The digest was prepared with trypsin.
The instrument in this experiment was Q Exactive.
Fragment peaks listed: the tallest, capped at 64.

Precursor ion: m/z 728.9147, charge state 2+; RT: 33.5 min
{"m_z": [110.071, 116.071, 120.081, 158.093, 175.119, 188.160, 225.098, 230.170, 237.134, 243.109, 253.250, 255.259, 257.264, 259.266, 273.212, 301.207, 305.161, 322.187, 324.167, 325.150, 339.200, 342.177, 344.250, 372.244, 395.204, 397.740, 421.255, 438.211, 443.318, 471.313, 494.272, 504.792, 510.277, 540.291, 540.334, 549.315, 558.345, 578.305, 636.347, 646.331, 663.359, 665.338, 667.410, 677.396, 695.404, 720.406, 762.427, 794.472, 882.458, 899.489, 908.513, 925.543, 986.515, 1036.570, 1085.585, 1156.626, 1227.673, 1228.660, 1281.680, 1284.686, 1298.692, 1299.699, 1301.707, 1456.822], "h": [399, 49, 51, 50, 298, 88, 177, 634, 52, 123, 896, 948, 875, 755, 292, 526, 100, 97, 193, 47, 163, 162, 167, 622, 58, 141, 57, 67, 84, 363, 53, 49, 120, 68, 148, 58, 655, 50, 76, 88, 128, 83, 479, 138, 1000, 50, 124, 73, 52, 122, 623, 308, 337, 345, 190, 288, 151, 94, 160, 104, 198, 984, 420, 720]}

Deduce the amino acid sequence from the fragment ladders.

For the precursor at m/z 728.9147 in charge state 2+, the neutral mass is 1455.815 Da.

y series read C-terminus first; origin at water plus a proton (19.018):
y1 175.119: +156.101 = R
y2 322.187: +147.068 = F
y3 421.255: +99.068 = V
y4 549.315: +128.060 = Q
y5 663.359: +114.044 = N
y6 762.427: +99.068 = V
y7 899.489: +137.062 = H
y8 986.515: +87.026 = S
y9 1085.585: +99.070 = V
y10 1156.626: +71.041 = A
Beyond the last y ion, up to the whole peptide (MH+): 300.20 = A with the terminal +229.16

The b series is read from the N-terminus and starts from a proton (1.007):
b1 301.207: +300.200 = A with the terminal +229.16
b2 372.244: +71.037 = A
b3 471.313: +99.069 = V
b4 558.345: +87.032 = S
b5 695.404: +137.059 = H
b6 794.472: +99.068 = V
b7 908.513: +114.041 = N
b8 1036.570: +128.057 = Q
Last b ion to MH+ minus water: 402.24 = a gap that this step does not resolve

The peptide (+229.16)-AAVSHVNQVFR is the match, with a theoretical mass of 1455.815 Da.

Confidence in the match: near certain, 99%
Ions assigned:
110.071	imm H
120.081	imm F
158.093	y1-NH3
175.119	y1
225.098	int SH
230.170	tag ion
237.134	int HV
243.109	int NQ
273.212	a1
301.207	b1
305.161	y2-NH3
322.187	y2
324.167	int VSH
339.200	b5-H2O 2+
342.177	int VNQ
344.250	a2
372.244	b2
395.204	int AVSH
397.740	b6 2+
421.255	y3
438.211	int SHVN
443.318	a3
471.313	b3
510.277	b8-NH3 2+
540.334	b4-H2O
549.315	y4
558.345	b4
646.331	y5-NH3
663.359	y5
667.410	a5
677.396	b5-H2O
695.404	b5
720.406	prec-NH3 2+
762.427	y6
794.472	b6
882.458	y7-NH3
899.489	y7
908.513	b7
986.515	y8
1036.570	b8
1085.585	y9
1156.626	y10
1456.822	prec